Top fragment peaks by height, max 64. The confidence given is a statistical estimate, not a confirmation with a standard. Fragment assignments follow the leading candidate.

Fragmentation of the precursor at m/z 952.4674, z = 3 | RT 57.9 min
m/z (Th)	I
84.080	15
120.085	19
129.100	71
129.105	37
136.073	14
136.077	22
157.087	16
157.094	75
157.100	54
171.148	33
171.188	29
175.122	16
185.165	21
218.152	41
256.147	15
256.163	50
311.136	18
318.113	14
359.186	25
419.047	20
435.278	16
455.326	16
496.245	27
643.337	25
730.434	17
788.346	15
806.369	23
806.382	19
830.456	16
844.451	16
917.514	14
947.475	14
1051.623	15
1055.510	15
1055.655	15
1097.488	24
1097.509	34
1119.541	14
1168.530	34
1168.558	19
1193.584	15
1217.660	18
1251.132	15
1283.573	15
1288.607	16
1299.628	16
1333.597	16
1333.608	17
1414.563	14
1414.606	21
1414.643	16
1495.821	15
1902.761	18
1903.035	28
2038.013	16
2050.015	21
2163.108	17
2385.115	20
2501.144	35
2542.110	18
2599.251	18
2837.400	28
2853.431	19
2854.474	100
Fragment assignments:
- 84.080: imm(K-NH3)
- 129.100: a1
- 136.077: imm(Y)
- 157.100: b1
- 218.152: y2
- 256.163: b2
- 318.113: int. MDA
- 496.245: y4
- 788.346: y6-H2O
- 806.369: y6
- 830.456: b7
- 1097.488: y8
- 1168.530: y9
- 1193.584: y20++
- 1283.573: y10
- 1414.606: y11
- 2050.015: b18
- 2501.144: y21
ID: [Carbamyl]-LVVDGFRSPGKELMDAYQYFYDAK
Confidence: 85%
Alternatives: none of these 15%
PTMs: carbamylation on the N-terminus
Formula: C131H191N31O39S
Calculated mass: 2854.3636 Da
Error: +5.9 ppm
Explained intensity: 34%
Cleavages seen: 12 of 23
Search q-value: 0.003
Protein: Secreted protein (SGL43_03765, A0ABN8V2H2)
Location: 412-435
Species: Streptomyces globisporus
Residues whose order the peaks leave open: G5-R7, S8-L13, Y17-Q18, Y19-F20, Y21-D22, A23-K24

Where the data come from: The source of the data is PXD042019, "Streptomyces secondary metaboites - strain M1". organism=Streptomyces globisporus. Conditions of this sample: strain: M1 (rhizosphere isolate); material: mycelium (intracellular proteins); time: 3 days; extract: tryptic/Lys-C peptides of TCA-precipitated protein. Peptides were generated by digestion with trypsin. Spectrometer: TripleTOF 5600.